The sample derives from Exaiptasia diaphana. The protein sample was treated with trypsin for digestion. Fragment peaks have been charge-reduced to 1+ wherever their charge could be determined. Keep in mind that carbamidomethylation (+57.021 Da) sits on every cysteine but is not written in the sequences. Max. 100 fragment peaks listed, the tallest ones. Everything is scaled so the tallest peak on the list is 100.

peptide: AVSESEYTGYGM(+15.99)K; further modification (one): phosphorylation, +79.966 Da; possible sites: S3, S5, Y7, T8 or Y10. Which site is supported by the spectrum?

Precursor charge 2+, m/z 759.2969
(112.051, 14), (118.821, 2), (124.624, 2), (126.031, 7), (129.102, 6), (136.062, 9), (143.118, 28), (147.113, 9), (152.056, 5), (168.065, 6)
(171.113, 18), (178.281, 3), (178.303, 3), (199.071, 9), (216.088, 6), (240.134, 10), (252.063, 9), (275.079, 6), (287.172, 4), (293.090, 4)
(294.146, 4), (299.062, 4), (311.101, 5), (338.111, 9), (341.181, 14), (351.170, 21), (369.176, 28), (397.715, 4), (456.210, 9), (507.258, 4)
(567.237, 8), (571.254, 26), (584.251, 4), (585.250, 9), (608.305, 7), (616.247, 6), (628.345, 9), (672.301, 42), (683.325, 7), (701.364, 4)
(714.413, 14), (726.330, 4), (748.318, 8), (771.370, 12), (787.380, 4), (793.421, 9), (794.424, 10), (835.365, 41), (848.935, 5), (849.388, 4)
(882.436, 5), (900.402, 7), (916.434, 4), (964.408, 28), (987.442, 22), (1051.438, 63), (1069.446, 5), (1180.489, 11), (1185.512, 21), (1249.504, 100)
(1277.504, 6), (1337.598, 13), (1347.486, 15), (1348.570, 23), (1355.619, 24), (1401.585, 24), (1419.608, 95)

The site turns out to be S3: AVS(+79.97)ESEYTGYGM(+15.99)K. There is a fit between b3 at 338.111, y9 at 1051.438 and y10 at 1180.489 and S3, and none between b3 at 338.111, y9 at 1051.438 and y10 at 1180.489 and S5. The modification must be on S3, not on Y7, to fit y7 at 835.365, y8 at 964.408 and y9 at 1051.438. The site that agrees with y6 at 672.301, y7 at 835.365 and y9 at 1051.438 is S3 and not T8.

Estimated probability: 99%
Peak annotations: y1 (147.11); y2 (294.15); y3 (351.17); y5 (571.25); y6 (672.30); y7 (835.37); y8 (964.41); y9 (1051.44); y10 (1180.49); y11 (1347.49); b2 (171.11); b3 (338.11); y1-H2O (129.10); y3-CH4SO (287.17); y5-CH4SO (507.26); y6-CH4SO (608.31); y7-CH4SO (771.37); y9-CH4SO (987.44); y11-H3PO4 (1249.50); y12-H3PO4 (1348.57); b3-H3PO4 (240.13); b4-H3PO4 (369.18); b5-H3PO4 (456.21); b6-H3PO4 (585.25); b7-H3PO4 (748.32); b10-H3PO4 (1069.45); a2 (143.12)